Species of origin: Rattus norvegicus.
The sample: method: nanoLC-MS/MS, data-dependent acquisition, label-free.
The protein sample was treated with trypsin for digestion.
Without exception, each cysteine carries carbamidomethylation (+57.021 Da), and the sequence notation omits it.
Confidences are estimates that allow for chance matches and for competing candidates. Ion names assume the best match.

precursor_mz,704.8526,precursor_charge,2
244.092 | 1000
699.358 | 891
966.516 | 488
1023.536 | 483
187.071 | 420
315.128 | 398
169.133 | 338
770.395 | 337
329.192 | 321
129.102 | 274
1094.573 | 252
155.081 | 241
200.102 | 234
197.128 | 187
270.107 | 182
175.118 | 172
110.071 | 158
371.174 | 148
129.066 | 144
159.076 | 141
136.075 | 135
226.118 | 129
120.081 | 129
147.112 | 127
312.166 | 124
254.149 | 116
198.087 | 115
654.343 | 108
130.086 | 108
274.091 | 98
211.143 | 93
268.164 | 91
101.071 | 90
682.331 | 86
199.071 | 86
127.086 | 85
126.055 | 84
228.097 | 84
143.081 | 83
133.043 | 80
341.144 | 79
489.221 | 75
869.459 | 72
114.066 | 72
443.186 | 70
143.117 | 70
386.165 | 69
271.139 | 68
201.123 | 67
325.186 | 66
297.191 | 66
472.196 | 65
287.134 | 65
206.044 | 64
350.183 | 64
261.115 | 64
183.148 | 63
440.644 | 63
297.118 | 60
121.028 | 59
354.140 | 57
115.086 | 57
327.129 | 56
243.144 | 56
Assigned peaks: 175.118 (y1 +R), 329.192 (y3 +PG), 489.221 (y4 +C), 699.358 (y6 +PL), 770.395 (y7 +A), 869.459 (y8 +V), 966.516 (y9 +P), 1023.536 (y10 +G), 1094.573 (y11 +A), 187.071 (b2 +DA), 244.092 (b3 +G), 315.128 (b4 +A), 386.165 (b5 +A), 443.186 (b6 +G), 312.166 (y3-NH3), 472.196 (y4-NH3), 682.331 (y6-NH3), 297.118 (b4-H2O), 159.076 (a2), 287.134 (a4), 101.071 (AG-CO internal), 115.086 (AA-CO internal), 127.086 (GP-CO internal), 129.066 (AG internal), 143.081 (AA internal), 155.081 (GP internal), 169.133 (PV-CO internal), 183.148 (PL-CO internal), 197.128 (PV internal), 200.102 (AGA internal), 211.143 (PL internal), 226.118 (AGP internal), 254.149 (GPV internal), 268.164 (PVA internal), 271.139 (AGAA internal), 325.186 (AGPV internal), 371.174 (PLC internal), 133.043 (imm. C(cam))
Peptide call: DAGAAGPVAPLCPGR, probability 0.99
Modifications: only the fixed ones
Error: -1.6 ppm
Bonds covered: 11 of 14
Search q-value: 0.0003
Precursor neutral mass: 1407.691 Da
Residues the ladder does not order: D1-A2, P10-L11, P13-G14